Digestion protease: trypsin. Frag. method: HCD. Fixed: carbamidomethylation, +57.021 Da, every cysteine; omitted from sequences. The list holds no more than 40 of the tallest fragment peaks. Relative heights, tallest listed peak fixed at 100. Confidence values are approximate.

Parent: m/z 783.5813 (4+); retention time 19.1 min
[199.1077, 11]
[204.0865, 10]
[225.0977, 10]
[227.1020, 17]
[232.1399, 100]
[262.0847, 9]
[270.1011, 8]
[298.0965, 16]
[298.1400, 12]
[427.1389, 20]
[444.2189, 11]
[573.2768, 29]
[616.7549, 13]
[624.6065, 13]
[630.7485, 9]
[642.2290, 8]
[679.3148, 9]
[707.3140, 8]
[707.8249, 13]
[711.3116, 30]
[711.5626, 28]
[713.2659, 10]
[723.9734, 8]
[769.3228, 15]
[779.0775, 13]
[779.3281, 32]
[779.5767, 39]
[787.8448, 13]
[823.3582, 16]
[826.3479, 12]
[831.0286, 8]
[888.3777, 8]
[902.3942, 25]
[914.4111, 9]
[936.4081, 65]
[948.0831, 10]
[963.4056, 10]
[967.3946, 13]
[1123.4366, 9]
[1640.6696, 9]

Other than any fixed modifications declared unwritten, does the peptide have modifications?
No, none.

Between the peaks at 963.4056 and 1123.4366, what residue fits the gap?
Spacing 160.0310 -> cysteine (C) with carbamidomethylation, residue mass 160.0306.

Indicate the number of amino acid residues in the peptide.
It contains 27 residues.

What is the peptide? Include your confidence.
CEHSQALHCHPEACGPDATCVNRPDGR
Conf.: 99%

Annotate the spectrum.
* 232.1399 = y2
* 444.2189 = y4
* 573.2768 = y10²⁺
* 679.3148 = y12²⁺
* 707.8249 = y13²⁺
* 787.8448 = y14²⁺
* 823.3582 = y15²⁺
* 936.4081 = y17²⁺
* 624.6065 = y17³⁺
* 769.3228 = y20³⁺
* 902.3942 = y24³⁺
* 948.0831 = y25³⁺
* 711.3116 = y25⁴⁺
* 427.1389 = b3
* 642.2290 = b5
* 713.2659 = b6
* 826.3479 = b7
* 963.4056 = b8
* 1123.4366 = b9
* 630.7485 = b10²⁺
* 967.3946 = b25³⁺
* 262.0847 = a2
* 779.0775 = precursor-H2O⁴⁺
* 199.1077 = internal PE-CO
* 225.0977 = internal HS
* 227.1020 = internal PE
* 270.1011 = internal HC-CO
* 298.0965 = internal HC
* 298.1400 = internal PEA
* 711.5626 = y25⁴⁺+i
* 779.3281 = precursor-H2O⁴⁺+i
* 779.5767 = precursor-H2O⁴⁺+2i